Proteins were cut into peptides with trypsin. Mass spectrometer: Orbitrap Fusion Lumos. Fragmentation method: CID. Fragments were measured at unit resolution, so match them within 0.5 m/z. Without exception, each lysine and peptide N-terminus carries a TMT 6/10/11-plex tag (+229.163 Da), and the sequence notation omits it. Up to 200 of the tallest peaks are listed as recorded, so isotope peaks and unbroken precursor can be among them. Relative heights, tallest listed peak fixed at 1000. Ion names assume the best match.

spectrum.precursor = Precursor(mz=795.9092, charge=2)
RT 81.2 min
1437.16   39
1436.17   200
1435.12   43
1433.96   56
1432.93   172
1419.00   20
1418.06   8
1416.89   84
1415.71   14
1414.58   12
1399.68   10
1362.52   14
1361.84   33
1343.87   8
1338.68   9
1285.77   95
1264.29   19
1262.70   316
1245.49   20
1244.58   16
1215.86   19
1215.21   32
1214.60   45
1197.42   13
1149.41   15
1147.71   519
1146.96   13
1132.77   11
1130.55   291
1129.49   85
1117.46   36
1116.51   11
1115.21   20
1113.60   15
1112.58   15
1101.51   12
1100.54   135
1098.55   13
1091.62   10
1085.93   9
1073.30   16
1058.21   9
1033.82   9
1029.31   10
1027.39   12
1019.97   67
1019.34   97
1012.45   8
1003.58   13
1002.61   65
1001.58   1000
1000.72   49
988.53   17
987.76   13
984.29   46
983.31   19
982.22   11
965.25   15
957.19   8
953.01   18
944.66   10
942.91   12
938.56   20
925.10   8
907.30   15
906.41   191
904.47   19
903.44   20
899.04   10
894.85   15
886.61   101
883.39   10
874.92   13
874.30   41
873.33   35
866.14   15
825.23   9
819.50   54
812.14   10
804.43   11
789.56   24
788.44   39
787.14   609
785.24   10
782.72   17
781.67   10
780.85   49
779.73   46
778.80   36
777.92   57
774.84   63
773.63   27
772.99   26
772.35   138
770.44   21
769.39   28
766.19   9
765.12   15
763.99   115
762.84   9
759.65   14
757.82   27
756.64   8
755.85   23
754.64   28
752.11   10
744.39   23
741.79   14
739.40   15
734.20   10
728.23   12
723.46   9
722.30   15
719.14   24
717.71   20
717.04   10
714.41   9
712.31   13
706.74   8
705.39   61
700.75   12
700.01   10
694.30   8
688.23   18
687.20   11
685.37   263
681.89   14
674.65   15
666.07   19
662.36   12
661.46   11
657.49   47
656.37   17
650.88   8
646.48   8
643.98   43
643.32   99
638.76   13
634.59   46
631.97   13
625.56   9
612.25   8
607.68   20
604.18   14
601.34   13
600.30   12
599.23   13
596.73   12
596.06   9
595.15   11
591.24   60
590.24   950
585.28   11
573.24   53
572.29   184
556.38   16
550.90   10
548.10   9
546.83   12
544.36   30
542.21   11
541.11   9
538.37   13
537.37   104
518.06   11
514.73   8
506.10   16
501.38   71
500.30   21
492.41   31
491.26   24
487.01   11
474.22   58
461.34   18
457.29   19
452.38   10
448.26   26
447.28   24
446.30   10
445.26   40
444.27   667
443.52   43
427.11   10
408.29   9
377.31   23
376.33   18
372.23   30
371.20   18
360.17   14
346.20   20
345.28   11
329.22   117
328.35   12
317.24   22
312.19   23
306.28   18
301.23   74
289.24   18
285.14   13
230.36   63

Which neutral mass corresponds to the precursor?
Mass (neutral) 1589.804 Da, computed as (m/z − 1.00728) × 2.

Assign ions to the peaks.
377.31 → y(3) +AMR
491.26 → y(4) +N
590.24 → y(5) +V
705.39 → y(6) +D
819.50 → y(7) +N
906.41 → y(8) +S
1019.34 → y(9) +L
1147.71 → y(10) +Q
1262.70 → y(11) +D
329.22 → b(1) +V
444.27 → b(2) +D
572.29 → b(3) +Q
685.37 → b(4) +L
772.35 → b(5) +S
886.61 → b(6) +N
1001.58 → b(7) +D
1100.54 → b(8) +V
1214.60 → b(9) +N
1285.77 → b(10) +A
1416.89 → b(11) +M
474.22 → y(4)-NH3
1129.49 → y(10)-H2O
1130.55 → y(10)-NH3
301.23 → a(1)
544.36 → a(3)
657.49 → a(4)
744.39 → a(5)
787.14 → parent-H2O(2+)
445.26 → b(2) iso1
591.24 → y(5) iso1
907.30 → y(8) iso1
1101.51 → b(8) iso1
1418.06 → b(11) iso1

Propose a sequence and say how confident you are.
  VDQLSNDVNAMR (confidence 0.99)

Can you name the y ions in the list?
y3, y4, y5, y6, y7, y8, y9, y10 and y11.

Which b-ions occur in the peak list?
b1, b2, b3, b4, b5, b6, b7, b8, b9, b10 and b11.